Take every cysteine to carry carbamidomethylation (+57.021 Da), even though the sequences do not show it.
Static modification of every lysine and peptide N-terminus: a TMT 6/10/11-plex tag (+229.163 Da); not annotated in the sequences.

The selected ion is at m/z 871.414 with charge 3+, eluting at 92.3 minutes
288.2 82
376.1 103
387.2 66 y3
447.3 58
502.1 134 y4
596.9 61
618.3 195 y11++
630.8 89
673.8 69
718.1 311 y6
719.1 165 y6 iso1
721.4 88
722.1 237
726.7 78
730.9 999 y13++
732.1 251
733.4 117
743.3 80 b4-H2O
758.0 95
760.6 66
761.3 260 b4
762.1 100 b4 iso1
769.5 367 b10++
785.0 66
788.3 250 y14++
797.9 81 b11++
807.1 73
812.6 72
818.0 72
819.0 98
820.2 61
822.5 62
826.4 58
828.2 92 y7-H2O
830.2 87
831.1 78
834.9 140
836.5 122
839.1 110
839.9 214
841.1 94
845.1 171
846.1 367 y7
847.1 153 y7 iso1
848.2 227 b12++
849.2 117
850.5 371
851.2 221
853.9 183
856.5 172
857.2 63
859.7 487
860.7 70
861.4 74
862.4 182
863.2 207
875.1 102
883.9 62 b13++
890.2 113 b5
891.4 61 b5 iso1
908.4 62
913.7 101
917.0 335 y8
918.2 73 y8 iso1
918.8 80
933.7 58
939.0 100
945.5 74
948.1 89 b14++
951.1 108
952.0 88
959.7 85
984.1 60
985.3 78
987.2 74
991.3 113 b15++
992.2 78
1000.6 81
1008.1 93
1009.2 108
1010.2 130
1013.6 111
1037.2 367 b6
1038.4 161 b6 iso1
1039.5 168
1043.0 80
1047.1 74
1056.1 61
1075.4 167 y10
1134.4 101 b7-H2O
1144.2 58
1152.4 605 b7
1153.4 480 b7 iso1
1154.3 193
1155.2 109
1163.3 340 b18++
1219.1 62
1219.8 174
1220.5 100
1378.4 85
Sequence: WMTIEFDPQCGTAQSEDVIR 99%
Elemental formula: C110[13C]4H175N28[15N]O37S2
Monoisotopic mass: 2611.2250 Da
Share of listed intensity explained: 46%
Bonds covered: 14 of 19
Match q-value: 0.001
Source protein: E3 ubiquitin-protein ligase MYCBP2 (Mycbp2, Q7TPH6)
Residues whose order the peaks leave open: W1-I4, P8-Q9, I19-R20

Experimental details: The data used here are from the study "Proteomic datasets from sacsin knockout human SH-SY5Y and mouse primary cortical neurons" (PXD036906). Derived from Mus musculus. Proteins were cut into peptides with trypsin. Fragmented using CID. Low-resolution MS/MS; allow 0.5 m/z on fragment masses.